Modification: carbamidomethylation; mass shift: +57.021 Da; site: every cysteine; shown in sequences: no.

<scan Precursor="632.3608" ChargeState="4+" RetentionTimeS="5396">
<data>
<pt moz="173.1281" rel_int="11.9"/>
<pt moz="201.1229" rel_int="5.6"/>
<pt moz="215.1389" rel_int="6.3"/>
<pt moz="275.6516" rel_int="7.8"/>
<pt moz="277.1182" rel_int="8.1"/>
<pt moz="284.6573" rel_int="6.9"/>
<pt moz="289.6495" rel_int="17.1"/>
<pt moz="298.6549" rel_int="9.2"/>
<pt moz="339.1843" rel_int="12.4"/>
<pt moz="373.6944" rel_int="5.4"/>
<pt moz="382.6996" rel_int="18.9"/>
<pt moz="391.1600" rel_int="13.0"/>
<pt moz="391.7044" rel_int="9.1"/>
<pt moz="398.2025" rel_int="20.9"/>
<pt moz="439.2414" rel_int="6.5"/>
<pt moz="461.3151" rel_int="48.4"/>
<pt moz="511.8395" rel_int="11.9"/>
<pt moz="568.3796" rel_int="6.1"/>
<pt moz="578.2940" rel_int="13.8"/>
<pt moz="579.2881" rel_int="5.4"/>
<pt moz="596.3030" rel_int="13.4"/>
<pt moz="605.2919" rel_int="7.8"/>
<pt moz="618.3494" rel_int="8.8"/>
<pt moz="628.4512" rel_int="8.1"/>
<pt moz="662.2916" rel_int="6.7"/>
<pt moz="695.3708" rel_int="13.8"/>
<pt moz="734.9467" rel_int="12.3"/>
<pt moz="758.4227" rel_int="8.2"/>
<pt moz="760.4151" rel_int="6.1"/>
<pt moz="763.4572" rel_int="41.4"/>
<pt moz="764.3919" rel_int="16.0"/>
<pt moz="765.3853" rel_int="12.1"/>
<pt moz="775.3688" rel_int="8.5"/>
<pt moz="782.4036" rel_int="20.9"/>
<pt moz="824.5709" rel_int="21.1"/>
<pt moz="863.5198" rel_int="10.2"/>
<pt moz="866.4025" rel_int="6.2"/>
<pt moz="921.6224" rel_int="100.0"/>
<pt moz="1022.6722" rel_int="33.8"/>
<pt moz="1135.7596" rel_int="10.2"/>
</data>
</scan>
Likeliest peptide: (ac)-M(ox)SVQPTVSLGGFEITPPVVLRLK (good)
Modified residues: acetylation on the N-terminus and oxidation on M1
Calculated monoisotopic mass: 2525.3927 Da
Precursor mass error: +8.4 ppm
Source protein: Nucleophosmin (NPM1, P06748)
Residues: 81-103
Protein's organism: Homo sapiens
Matched peaks: 173.13 internal-TV-CO, 201.12 internal-TV, 215.14 internal-IT, 277.12 internal-FE, 391.16 internal-GGFE, 461.32 y8++, 511.84 y9++, 568.38 y10++, 628.45 y5, 734.95 y13++, 763.46 y14++, 824.57 y7, 863.52 y16++, 921.62 y8, 1022.67 y9, 1135.76 y10

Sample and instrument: organism=Homo sapiens. Experimental condition: strain: NB4; material: cells; medium: RPMI-1640; method: label-free nanoLC-MS/MS, Q Exactive, Top10 HCD. Peptides were generated by digestion with trypsin. Frag. method: HCD.